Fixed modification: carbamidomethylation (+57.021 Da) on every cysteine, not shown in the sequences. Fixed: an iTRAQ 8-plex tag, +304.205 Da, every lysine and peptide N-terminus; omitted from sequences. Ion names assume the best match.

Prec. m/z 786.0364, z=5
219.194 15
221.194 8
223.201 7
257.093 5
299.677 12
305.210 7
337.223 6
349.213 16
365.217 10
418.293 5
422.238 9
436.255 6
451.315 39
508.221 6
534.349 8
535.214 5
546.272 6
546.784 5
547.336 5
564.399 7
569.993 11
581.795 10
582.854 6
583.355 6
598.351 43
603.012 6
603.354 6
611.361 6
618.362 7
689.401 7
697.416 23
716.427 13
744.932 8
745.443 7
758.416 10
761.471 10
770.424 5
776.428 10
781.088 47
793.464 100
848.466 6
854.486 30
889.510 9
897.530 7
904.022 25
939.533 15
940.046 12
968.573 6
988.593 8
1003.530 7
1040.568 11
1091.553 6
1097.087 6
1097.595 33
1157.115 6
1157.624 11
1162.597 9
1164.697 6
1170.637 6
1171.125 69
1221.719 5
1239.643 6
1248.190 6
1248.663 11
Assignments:
451.315	y1 +K
598.351	y2 +M[+15.9949]
299.677	y2++
697.416	y3 +V
349.213	y3++
897.530	y5 +SL
968.573	y6 +A
1164.697	y8 +PV
582.854	y8++
1221.719	y9 +G
611.361	y9++
716.427	y11++ +PL
744.932	y12++ +G
793.464	y13++ +P
418.293	b1 +L
547.336	b2 +E
848.466	b5 +TEA
1091.553	b7 +QD
1162.597	b8 +A
854.486	b10++ +LK
904.022	b11++ +V
939.533	b12++ +A
1040.568	b14++ +SD
1097.595	b15++ +N
1171.125	b16++ +F
1248.190	b18++ +PG
534.349	y2-CH4SO
761.471	y13-CH4SO++
1239.643	b18-NH3++
365.217	PGPL internal
422.238	PGPLG internal
305.210	whole tag
583.355	y8++ isotope
Best candidate: LETEAQDALKVASDNFPGPLGPVASLVM[+15.9949]K (0.99)
Mods: oxidation on M28
Formula: C154[13C]21H289N42[15N]3O53S
Calculated monoisotopic mass: 3925.1639 Da
Precursor mass error: -4.6 ppm
Share of listed intensity explained: 67%
Bond coverage: 20 of 28
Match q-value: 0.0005
Protein match: Acyl-coenzyme A dehydrogenase (PHATRDRAFT_11014, B7FTR6)
Location: 603-631
Organism: Phaeodactylum tricornutum
Stretches of unproven order: T3-A5, Q6-D7, L9-K10, S13-D14, P19-L20, P22-V23, S25-L26

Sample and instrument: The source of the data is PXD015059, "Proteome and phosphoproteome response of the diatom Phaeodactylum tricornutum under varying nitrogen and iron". Sample source (organism): Phaeodactylum tricornutum. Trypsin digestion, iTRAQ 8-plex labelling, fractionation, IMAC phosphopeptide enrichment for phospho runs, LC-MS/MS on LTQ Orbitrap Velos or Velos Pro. The proteins had been digested by trypsin. The data come from LTQ Orbitrap Velos.